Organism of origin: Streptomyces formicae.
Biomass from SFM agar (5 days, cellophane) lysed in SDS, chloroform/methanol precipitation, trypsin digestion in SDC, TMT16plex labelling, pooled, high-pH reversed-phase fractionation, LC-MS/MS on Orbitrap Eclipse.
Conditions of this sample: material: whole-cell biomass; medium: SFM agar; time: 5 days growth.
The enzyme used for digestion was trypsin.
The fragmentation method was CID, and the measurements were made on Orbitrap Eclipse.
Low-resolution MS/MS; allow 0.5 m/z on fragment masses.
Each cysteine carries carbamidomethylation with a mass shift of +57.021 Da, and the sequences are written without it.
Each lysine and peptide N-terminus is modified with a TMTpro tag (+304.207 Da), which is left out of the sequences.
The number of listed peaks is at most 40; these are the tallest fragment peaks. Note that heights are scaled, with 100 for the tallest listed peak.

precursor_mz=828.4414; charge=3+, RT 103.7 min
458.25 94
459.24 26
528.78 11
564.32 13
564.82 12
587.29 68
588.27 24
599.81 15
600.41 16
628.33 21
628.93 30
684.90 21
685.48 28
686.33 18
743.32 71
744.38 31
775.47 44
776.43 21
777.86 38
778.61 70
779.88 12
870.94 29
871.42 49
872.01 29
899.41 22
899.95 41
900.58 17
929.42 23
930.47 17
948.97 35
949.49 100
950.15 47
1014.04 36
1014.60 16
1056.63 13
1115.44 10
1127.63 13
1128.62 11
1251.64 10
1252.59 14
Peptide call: DELLPLAAAGLDAWGVEPADR (confidence 99%)
Molecular formula: C105[13C]7H176N26[15N]2O35
Theoretical neutral mass: 2482.3028 Da
Explained intensity: 67%
Bonds covered: 11 of 20
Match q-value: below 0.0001
From protein: Glutamate--cysteine ligase (KY5_1104c, A0A291Q3E0)
Organism: Streptomyces formicae
Neutral mass: 2482.302 Da
Residues whose order the peaks leave open: D1-L4, P5-A7, D12-A13, P18-R21
Ions assigned: 458.25 is y4; 587.29 is y5; 686.33 is y6; 743.32 is y7; 929.42 is y8; 1115.44 is y10; 775.47 is b4; 1056.63 is b7; 528.78 is b7(2+); 1127.63 is b8; 599.81 is b9(2+); 628.33 is b10(2+); 684.90 is b11(2+); 777.86 is b13(2+); 871.42 is b14(2+); 899.95 is b15(2+); 949.49 is b16(2+); 1014.04 is b17(2+); 459.24 is y4+i; 588.27 is y5+i; 744.38 is y7+i; 776.43 is b4+i; 930.47 is y8+i; 1128.62 is b8+i